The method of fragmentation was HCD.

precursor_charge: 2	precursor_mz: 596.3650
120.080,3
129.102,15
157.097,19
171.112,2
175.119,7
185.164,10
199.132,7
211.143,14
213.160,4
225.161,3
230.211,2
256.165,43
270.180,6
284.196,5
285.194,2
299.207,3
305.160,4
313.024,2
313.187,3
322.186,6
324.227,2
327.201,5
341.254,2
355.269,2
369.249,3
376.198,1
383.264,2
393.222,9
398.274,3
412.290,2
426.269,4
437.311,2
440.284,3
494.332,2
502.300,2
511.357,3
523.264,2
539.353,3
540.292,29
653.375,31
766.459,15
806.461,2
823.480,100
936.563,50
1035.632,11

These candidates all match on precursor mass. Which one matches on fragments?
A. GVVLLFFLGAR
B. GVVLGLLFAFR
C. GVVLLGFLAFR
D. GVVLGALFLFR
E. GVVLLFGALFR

Chosen: B (GVVLGLLFAFR). Compare the matched b and y ions: 7 for A, 14 for B, 11 for C, 10 for D and 8 for E.

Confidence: 99%
Peaks accounted for: 823.480 [y7], 936.563 [y8], 256.165 [b3], 653.375 [y5], 540.292 [y4], 157.097 [b2], 766.459 [y6], 129.102 [a2], 1035.632 [y9], 185.164 [int(VL-CO)], 393.222 [y3], 175.119 [y1], 270.180 [int(VLG)], 322.186 [y2], 284.196 [int(LGL)], 213.160 [int(VL)], 305.160 [y2-NH3], 426.269 [b5], 398.274 [a5], 539.353 [b6], 369.249 [b4], 120.080 [immonium F], 511.357 [a6], 341.254 [a4], 523.264 [y4-NH3], 171.112 [int(LG)], 806.461 [y7-NH3], 383.264 [int(VLGL)], 376.198 [y3-NH3]